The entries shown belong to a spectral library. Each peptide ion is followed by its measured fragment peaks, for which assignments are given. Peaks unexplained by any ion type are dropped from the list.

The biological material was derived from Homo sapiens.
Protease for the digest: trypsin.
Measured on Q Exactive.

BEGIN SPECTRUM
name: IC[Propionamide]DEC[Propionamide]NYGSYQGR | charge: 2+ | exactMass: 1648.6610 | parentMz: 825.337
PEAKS
84.045 0.02 [immonium E-H2O] / 86.097 1.00 [immonium L/I] / 101.071 0.02 [immonium Q] / 102.055 0.03 [immonium E] / 136.076 0.04 [immonium Y]
158.092 0.01 [y1-NH3] / 175.119 0.12 [y1] / 232.140 0.27 [y2] / 260.142 0.36 [a2] / 288.137 0.25 [b2]
289.095 0.01 [internal C[Propionamide]N] / 290.080 0.14 [internal C[Propionamide]D] / 343.170 0.01 [y3-NH3] / 360.198 0.12 [y3] / 401.110 0.01 [internal C[Propionamide]DE-H2O]
403.163 0.13 [b3] / 419.122 0.16 [internal C[Propionamide]DE] / 504.210 0.01 [a4] / 523.261 0.10 [y4] / 532.206 0.04 [b4]
610.295 0.07 [y5] / 667.315 0.28 [y6] / 830.374 0.07 [y7] / 944.414 0.03 [y8]
END SPECTRUM
Confidence in the match: confident

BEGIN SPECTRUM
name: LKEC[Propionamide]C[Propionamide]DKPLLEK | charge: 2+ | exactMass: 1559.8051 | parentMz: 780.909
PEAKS
70.066 0.09 [immonium P] / 84.045 0.02 [immonium E-H2O] / 84.081 0.28 [immonium K-NH3] / 86.097 0.20 [immonium L/I] / 102.055 0.06 [immonium E]
129.102 1.00 [y1-H2O] / 130.086 0.09 [y1-NH3] / 147.113 0.23 [y1] / 225.160 0.02 [b2-NH3] / 242.186 0.15 [b2]
258.145 0.16 [y2-H2O] / 276.155 0.13 [y2] / 353.219 0.03 [b3-H2O] / 371.228 0.18 [b3] / 389.239 0.08 [y3]
453.272 0.02 [internal PLLE] / 502.323 0.02 [y4] / 545.275 0.02 [b4] / 578.280 0.06 [b9-NH3^2] / 599.375 0.14 [y5]
651.318 0.05 [y10-H2O^2] / 707.856 0.01 [b11^2] / 727.466 0.07 [y6] / 1190.596 0.06 [y9] / 1319.625 0.13 [y10]
1447.733 0.16 [y11]
END SPECTRUM
Confidence in the match: confident

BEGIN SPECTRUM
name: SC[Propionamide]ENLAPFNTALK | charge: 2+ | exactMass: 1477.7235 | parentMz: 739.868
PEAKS
60.045 0.08 [a1] / 70.066 1.00 [immonium P] / 74.060 0.04 [immonium T] / 84.045 0.10 [immonium E-H2O] / 84.081 0.15 [immonium K-NH3]
86.097 0.89 [immonium L/I] / 87.056 0.05 [immonium N] / 102.055 0.20 [immonium E] / 120.081 0.12 [immonium F] / 129.102 0.23 [y1-H2O]
130.086 0.12 [y1-NH3] / 147.113 0.22 [y1] / 216.098 0.05 [internal NT] / 228.134 0.09 [internal NL] / 234.090 0.44 [a2]
244.093 0.06 [internal EN] / 260.196 0.07 [y2] / 262.085 0.41 [b2] / 299.171 0.03 [internal NLA] / 304.096 0.05 [internal C[Propionamide]E]
331.233 0.04 [y3] / 359.171 0.08 [internal PFN] / 391.125 0.07 [b3] / 418.138 0.05 [internal C[Propionamide]EN] / 432.282 0.05 [y4]
460.221 0.05 [internal PFNT] / 488.146 0.05 [b4-NH3] / 505.167 0.10 [b4] / 531.257 0.06 [internal PFNTA] / 546.322 0.06 [y5]
618.251 0.10 [b5] / 790.445 0.39 [y7] / 861.481 0.21 [y8]
END SPECTRUM
Confidence in the match: confident